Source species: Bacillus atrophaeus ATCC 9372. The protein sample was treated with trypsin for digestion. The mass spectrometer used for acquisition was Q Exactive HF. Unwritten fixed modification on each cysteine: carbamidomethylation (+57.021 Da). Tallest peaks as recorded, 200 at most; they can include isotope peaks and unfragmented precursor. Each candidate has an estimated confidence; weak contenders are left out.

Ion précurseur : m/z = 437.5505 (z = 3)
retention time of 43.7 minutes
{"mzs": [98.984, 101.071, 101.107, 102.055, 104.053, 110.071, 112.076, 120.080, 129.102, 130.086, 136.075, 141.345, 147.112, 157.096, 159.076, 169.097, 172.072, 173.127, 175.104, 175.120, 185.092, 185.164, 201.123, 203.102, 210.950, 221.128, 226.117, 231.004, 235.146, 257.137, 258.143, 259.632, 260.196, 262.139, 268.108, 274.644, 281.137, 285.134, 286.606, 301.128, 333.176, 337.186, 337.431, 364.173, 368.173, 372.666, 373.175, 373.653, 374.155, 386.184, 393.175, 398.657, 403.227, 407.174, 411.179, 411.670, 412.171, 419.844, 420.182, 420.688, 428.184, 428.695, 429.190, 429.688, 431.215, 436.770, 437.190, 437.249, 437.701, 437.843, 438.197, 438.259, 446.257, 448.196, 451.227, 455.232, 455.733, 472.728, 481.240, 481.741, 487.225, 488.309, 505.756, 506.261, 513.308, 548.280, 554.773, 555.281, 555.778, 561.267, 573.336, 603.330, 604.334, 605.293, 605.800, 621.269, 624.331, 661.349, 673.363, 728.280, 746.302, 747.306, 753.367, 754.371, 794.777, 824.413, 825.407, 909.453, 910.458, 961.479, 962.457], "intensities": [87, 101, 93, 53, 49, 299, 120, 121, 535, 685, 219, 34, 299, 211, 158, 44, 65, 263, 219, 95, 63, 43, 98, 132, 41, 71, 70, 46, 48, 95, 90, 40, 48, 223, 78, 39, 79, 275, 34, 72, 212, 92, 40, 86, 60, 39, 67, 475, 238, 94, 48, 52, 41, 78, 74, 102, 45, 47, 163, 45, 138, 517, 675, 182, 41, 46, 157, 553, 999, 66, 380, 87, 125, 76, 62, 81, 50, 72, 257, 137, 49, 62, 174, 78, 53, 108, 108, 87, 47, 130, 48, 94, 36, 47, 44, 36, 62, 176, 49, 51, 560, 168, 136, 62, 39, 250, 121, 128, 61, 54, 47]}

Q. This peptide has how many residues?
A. The peptide is 11 residues long.

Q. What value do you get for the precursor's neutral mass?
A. 1309.630 Da, calculated as (m/z − 1.00728) × 3.

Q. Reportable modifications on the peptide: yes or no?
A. No reportable modification.

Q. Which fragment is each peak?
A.
- 147.112: y1
- 262.139: y2
- 333.176: y3
- 446.257: y4
- 661.349: y6
- 824.413: y7
- 961.479: y8
- 481.240: y8^2
- 554.773: y9^2
- 605.293: y10^2
- 203.102: b2
- 487.225: b4
- 129.102: y1-H2O
- 130.086: y1-NH3
- 472.728: y8-NH3^2
- 185.092: b2-H2O
- 175.104: a2
- 368.173: TFH-H2O internal
- 386.184: TFH internal
- 448.196: FHY internal
- 101.071: immonium Q
- 101.107: immonium K
- 110.071: immonium H
- 120.080: immonium F
- 136.075: immonium Y
- 481.741: y8^2 iso1
- 605.800: y10^2 iso1

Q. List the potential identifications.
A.
#1 TTFHYSQIADK, probability 99%

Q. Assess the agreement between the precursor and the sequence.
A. The m/z calculates to 437.5507, so the error is -0.5 ppm.